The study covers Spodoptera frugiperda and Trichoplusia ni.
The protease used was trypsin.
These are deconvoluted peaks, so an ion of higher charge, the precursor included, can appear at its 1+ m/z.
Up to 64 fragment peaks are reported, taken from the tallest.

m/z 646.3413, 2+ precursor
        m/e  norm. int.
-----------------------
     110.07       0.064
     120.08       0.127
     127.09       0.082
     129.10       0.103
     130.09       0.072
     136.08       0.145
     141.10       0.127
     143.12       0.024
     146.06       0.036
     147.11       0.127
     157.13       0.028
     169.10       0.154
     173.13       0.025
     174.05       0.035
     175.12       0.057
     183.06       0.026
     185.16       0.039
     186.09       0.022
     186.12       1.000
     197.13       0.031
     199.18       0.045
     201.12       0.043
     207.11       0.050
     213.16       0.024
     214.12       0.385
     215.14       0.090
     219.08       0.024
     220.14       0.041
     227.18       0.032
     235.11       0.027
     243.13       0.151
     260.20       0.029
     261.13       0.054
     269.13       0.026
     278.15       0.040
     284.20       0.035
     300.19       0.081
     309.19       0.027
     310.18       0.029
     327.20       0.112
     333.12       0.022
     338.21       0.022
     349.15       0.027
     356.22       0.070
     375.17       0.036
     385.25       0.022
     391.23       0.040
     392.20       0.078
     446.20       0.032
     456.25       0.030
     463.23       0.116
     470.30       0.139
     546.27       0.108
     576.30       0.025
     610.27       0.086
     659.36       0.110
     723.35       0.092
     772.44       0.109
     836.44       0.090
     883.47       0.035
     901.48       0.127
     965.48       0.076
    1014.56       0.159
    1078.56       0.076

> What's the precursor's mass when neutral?
1290.668 Da, the result of (m/z minus 1.00728) times 2.

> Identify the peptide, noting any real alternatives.
NVLELLM(+15.99)ANMK
Est. probability: 99%

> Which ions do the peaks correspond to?
m/z 186.12: a2
m/z 214.12: b2
m/z 1014.56: y9-CH4SO
m/z 243.13: internal-LE
m/z 901.48: y8-CH4SO
m/z 147.11: y1
m/z 463.23: y4
m/z 327.20: b3
m/z 659.36: y6-CH4SO
m/z 772.44: y7-CH4SO
m/z 546.27: y5-CH4SO
m/z 129.10: y1-H2O
m/z 723.35: y6
m/z 215.14: internal-LE-CO
m/z 836.44: y7
m/z 610.27: y5
m/z 392.20: y3
m/z 1078.56: y9
m/z 965.48: y8
m/z 130.09: y1-NH3
m/z 356.22: internal-LEL
m/z 199.18: internal-LL-CO
m/z 278.15: y2
m/z 185.16: internal-VL-CO
m/z 375.17: y3-NH3
m/z 446.20: y4-NH3
m/z 227.18: internal-LL
m/z 456.25: b4
m/z 310.18: b3-NH3
m/z 309.19: b3-H2O
m/z 213.16: internal-VL
m/z 219.08: internal-M(+15.99)A
m/z 338.21: internal-LEL-H2O
m/z 333.12: internal-M(+15.99)AN

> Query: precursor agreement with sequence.
From the calculated m/z, 646.3411, an error of +0.4 ppm follows.